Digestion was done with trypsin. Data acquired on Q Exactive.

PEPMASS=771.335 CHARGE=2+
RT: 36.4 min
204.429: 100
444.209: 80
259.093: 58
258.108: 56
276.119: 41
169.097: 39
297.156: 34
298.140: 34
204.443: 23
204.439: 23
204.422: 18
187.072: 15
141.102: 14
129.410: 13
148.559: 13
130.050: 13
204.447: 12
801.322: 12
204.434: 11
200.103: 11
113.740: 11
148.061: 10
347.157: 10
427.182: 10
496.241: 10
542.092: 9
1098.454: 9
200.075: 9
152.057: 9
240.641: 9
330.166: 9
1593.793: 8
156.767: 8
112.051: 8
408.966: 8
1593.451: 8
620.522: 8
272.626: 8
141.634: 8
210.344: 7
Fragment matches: y1 +E (148.061) | y2 +Q (276.119) | y3 +A (347.157) | y4 +P (444.209) | b2 +GE (187.072) | b3 +A (258.108) | b8 (801.322) | b11 +PAE (1098.454) | y1-H2O (130.050) | y2-NH3 (259.093) | y4-NH3 (427.182) | internal-PAQ (297.156) | internal-PAE (298.140) | internal-PTPAE (496.241)
Proposed peptides: {"GEASEEPTPAEPAQE": "99%"}
Molecular formula: C63H96N16O29
Monoisotopic mass: 1540.6529 Da
Backbone bonds with an ion: 7 of 14
Cleavage: one end was not made by the enzyme
Order not fixed by the main ion series: G1-E2, S4-T8, P9-E11